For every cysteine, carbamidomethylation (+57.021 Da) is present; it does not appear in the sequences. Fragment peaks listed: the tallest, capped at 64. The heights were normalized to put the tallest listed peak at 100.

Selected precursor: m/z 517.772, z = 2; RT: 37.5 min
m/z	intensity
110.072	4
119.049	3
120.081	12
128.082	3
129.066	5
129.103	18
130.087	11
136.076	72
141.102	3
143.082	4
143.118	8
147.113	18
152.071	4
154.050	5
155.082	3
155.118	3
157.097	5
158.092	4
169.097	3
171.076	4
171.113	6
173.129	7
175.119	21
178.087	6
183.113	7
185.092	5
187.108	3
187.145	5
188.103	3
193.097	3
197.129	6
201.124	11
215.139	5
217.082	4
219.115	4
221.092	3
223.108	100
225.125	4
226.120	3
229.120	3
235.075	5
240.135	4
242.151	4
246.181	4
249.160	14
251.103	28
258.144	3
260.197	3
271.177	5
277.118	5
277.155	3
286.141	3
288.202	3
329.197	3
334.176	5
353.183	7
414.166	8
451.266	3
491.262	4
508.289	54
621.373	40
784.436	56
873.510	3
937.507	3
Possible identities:
- SYYIGYLR (high)
Chemical formula: C50H71N11O13
Calculated mass: 1033.5233 Da
Source protein: Stimulator of interferon genes protein (STING1, Q86WV6)
Protein positions: 162-169
Organism: Homo sapiens
Neutral mass: 1033.529 Da
Labelled peaks: 223.11 [a2], 136.08 [imm. Y], 784.44 [y6], 508.29 [y4], 621.37 [y5], 251.10 [b2], 175.12 [y1], 249.16 [int YI-CO], 414.17 [b3], 143.12 [int IG-CO], 171.11 [int IG], 271.18 [y2-NH3], 334.18 [int YIG], 491.26 [y4-NH3], 158.09 [y1-NH3], 288.20 [y2], 451.27 [y3], 277.16 [int YI], 221.09 [int GY], 193.10 [int GY-CO]

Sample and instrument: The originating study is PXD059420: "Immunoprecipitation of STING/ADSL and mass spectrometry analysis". The material is from Homo sapiens. Conditions of this sample: strain: BT-549; material: cells; genotype: Flag-STING expression; treatment: anti-Flag immunoprecipitation. The sample was digested using trypsin. Acquired on LTQ Orbitrap Elite with HCD.